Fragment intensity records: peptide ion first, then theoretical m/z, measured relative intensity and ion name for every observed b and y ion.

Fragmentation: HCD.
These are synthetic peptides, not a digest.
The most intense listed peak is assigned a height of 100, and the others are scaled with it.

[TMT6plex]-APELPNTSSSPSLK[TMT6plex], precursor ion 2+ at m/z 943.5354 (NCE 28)
301.207 100 b1
376.276 36 y1
398.260 2 b2
489.360 7 y2
527.303 49 b3
576.392 2 y3
623.846 26 y10²⁺
640.387 96 b4
673.445 44 y4
680.388 15 y11²⁺
737.440 4 b5
760.477 15 y5
793.435 85 y13²⁺
847.509 15 y6
851.482 7 b6
952.530 5 b7
1035.588 7 y8
1039.562 3 b8
1126.594 5 b9
1149.631 3 y9
1213.626 14 b10
1246.684 90 y10
1359.768 15 y11
1510.795 8 b13
1585.864 36 y13

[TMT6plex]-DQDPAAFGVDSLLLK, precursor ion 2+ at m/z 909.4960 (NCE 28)
147.113 17 y1
260.197 34 y2
345.197 11 b1
373.281 19 y3
473.256 6 b2
486.365 4 y4
573.397 25 y5
588.283 100 b3
688.424 8 y6
737.401 3 y14²⁺
756.373 13 b5
827.410 42 b6
974.478 21 b7
991.582 4 y9
1031.500 11 b8
1130.568 8 b9
1230.709 20 y12
1245.595 11 b10
1332.627 5 b11
1445.711 5 b12
1558.795 4 b13

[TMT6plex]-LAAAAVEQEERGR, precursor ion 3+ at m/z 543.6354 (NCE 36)
175.119 18 y1
194.624 49 y3²⁺
232.140 22 y2
259.146 41 y4²⁺
323.667 3 y5²⁺
343.254 23 b1
387.696 43 y6²⁺
388.242 6 y3
414.291 19 b2
452.218 6 y7²⁺
485.328 35 b3
501.752 6 y8²⁺
517.284 6 y4
537.270 6 y9²⁺
556.366 76 b4
572.789 6 y10²⁺
608.307 9 y11²⁺
627.403 100 b5
643.826 25 y12²⁺
646.327 4 y5
699.383 4 b11²⁺
726.471 22 b6
727.894 7 b12²⁺
774.385 4 y6
855.514 12 b7
903.428 4 y7
983.572 1 b8
1002.496 1 y8
1073.533 1 y9
1112.615 2 b9
1241.657 2 b10

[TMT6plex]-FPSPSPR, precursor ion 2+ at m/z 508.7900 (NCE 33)
175.119 38 y1
272.172 12 y2
320.674 3 y6²⁺
359.204 2 y3
377.239 100 b1
456.257 8 y4
474.291 3 b2
561.323 22 b3
640.341 90 y6
745.408 32 b5
842.461 3 b6

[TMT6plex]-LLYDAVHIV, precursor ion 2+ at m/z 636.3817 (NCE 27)
231.170 2 y2
368.229 11 y3
521.300 100 b7²⁺
538.335 2 y5
577.842 46 b8²⁺
734.429 5 b4
805.466 5 b5
904.534 24 b6
1041.593 2 b7

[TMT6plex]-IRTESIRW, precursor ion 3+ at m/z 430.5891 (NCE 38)
205.097 15 y1
250.181 32 b2²⁺
300.705 7 b3²⁺
343.254 47 b1
361.198 26 y2
365.226 45 b4²⁺
408.742 76 b5²⁺
465.285 37 b6²⁺
474.282 100 y3
561.314 79 y4
690.357 36 y5
791.405 25 y6
816.478 7 b5
929.562 4 b6

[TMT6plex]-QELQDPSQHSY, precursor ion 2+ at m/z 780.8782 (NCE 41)
182.081 2 y1
269.113 3 y2
358.229 19 b1
406.172 9 y3
487.271 46 b2
600.355 29 b3
718.315 3 y6
728.414 27 b4
843.441 100 b5
940.494 3 b6
1027.526 9 b7
1155.584 6 b8

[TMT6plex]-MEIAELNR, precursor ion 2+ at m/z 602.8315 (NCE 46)
175.119 61 y1
289.162 10 y2
361.211 27 b1
402.246 21 y3
490.253 100 b2
531.289 4 y4
602.326 11 y5
603.337 56 b3
674.374 47 b4
715.410 11 y6
803.417 22 b5
844.452 5 y7

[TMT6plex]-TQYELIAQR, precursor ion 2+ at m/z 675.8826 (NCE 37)
175.119 66 y1
303.178 8 y2
331.218 24 b1
374.215 15 y3
459.276 29 b2
487.299 9 y4
600.383 29 y5
622.340 25 b3
729.425 13 y6
751.382 100 b4
864.466 93 b5
892.489 21 y7
977.551 36 b6
1020.547 24 y8
1048.588 19 b7

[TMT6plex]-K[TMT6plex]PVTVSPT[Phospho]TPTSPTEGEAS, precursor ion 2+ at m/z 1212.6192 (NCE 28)
587.428 100 b1
690.294 44 y7
725.410 20 b9²⁺
777.326 11 y8
783.549 23 b3
824.460 13 b11²⁺
867.976 36 b12²⁺
884.597 14 b4
916.502 4 b13²⁺
975.427 51 y10
983.665 43 b5
1031.547 21 b15²⁺
1060.058 10 b16²⁺
1070.697 65 b6
1076.474 7 y11
1124.579 36 b17²⁺
1160.098 35 b18²⁺
1348.764 21 b8
1354.541 17 y13
1441.573 4 y14
1449.812 100 b9
1647.912 22 b11
1734.944 48 b12

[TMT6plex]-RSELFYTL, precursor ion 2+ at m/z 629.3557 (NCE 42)
132.102 32 y1
233.150 51 y2
358.219 60 b4²⁺
386.271 18 b1
431.753 100 b5²⁺
473.303 6 b2
513.284 31 b6²⁺
563.808 3 b7²⁺
602.346 60 b3
715.430 58 b4
862.498 62 b5
1025.562 9 b6

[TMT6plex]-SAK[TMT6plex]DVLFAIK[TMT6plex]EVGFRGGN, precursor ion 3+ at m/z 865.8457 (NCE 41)
133.061 4 y1
317.202 17 b1
373.252 3 b3²⁺
388.239 11 b2
403.205 5 y4
430.766 100 b4²⁺
480.300 43 b5²⁺
536.842 36 b6²⁺
550.273 4 y5
607.295 16 y6
610.376 37 b7²⁺
645.895 37 b8²⁺
653.377 4 y10²⁺
688.896 3 y11²⁺
706.363 19 y7
745.497 9 b3
835.406 10 y8
860.524 97 b4
868.506 6 y14²⁺
881.066 8 b10²⁺
945.587 10 b11²⁺
959.593 11 b5
995.121 3 b12²⁺
1072.677 10 b6
1140.167 4 y17²⁺
1192.664 12 y9
1290.782 7 b8
1403.866 4 b9